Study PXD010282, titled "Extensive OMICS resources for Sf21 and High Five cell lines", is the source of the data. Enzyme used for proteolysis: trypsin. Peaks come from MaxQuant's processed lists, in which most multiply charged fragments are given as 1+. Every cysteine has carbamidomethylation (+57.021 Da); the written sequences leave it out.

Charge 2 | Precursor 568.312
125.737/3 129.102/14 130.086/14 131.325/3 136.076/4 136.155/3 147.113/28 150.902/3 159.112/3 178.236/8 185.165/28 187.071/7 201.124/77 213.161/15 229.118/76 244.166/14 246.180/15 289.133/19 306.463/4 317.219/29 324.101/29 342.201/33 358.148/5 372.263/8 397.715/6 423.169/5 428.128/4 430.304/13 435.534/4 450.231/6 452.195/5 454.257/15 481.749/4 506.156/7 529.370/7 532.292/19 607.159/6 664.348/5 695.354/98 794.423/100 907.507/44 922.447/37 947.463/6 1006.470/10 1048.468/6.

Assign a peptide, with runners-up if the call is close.
DLLVYCKPK
Probability: 99%

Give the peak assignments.
129.102	y1-H2O
130.086	y1-NH3
136.076	Y immonium
147.113	y1
185.165	int LV-CO
201.124	a2
213.161	int LV
229.118	b2
244.166	y2
289.133	int CK
324.101	int YC
342.201	b3
372.263	y3
397.715	y6 2+
423.169	int VYC
452.195	int YCK
454.257	y7 2+
532.292	y4
695.354	y5
794.423	y6
907.507	y7

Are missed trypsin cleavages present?
No site was missed.